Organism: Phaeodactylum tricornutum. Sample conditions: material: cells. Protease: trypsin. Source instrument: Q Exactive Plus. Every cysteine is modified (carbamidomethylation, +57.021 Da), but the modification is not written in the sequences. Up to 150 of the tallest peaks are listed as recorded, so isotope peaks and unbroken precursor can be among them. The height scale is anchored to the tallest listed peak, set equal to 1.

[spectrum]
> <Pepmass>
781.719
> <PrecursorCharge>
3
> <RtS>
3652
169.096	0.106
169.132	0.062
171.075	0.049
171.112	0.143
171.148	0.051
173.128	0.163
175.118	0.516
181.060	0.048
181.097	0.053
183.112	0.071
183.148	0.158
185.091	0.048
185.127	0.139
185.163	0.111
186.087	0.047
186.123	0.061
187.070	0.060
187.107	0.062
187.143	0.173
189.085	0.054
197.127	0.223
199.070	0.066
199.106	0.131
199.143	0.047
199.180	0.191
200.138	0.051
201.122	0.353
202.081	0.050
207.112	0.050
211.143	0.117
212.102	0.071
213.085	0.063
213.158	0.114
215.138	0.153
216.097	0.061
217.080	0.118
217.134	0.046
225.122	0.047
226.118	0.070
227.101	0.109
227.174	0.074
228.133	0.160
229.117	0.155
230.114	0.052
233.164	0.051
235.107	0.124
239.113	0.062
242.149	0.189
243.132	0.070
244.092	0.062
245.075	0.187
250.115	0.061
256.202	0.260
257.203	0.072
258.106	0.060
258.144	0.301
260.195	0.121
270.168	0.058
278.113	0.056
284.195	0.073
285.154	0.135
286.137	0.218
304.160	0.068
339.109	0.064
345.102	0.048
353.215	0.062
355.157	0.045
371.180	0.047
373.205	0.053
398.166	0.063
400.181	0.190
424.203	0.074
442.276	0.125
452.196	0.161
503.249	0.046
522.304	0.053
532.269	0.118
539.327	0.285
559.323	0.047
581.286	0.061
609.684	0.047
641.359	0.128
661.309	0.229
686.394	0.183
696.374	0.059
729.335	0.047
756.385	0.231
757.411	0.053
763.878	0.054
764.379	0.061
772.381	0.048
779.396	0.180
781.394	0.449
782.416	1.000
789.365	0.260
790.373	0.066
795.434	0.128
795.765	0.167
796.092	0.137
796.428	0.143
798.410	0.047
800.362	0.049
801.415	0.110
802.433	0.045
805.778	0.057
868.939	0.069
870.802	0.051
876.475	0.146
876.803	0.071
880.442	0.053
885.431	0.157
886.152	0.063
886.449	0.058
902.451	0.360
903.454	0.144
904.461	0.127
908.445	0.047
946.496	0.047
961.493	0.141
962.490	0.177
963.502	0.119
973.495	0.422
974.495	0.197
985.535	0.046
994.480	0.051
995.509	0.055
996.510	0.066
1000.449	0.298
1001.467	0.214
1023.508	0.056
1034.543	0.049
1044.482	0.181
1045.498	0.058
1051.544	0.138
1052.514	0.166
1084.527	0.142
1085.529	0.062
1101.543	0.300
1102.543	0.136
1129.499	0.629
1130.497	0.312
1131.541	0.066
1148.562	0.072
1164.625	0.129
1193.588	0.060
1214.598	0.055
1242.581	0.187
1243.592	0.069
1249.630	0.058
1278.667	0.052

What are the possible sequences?
RLEELDEDEIQALQEEVER
Estimated confidence: 99%

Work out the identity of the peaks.
175.118 → y1
304.160 → y2
532.269 → y4
641.359 → b5
661.309 → y5
756.385 → b6
789.365 → y6
790.373 → y6 isotope
885.431 → b7
902.451 → y7
903.454 → y7 isotope
904.461 → y7 2nd isotope
908.445 → y15++
973.495 → y8
974.495 → y8 isotope
1000.449 → b8
1084.527 → y9-NH3
1085.529 → y9-NH3 isotope
1101.543 → y9
1102.543 → y9 isotope
1129.499 → b9
1130.497 → b9 isotope
1242.581 → b10
1243.592 → b10 isotope

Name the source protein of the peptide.
Uncharacterized protein (PTTT1_LOCUS12707, A0A8J9SZD5), residues 15 to 33.

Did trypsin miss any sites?
1 left uncut: after R1.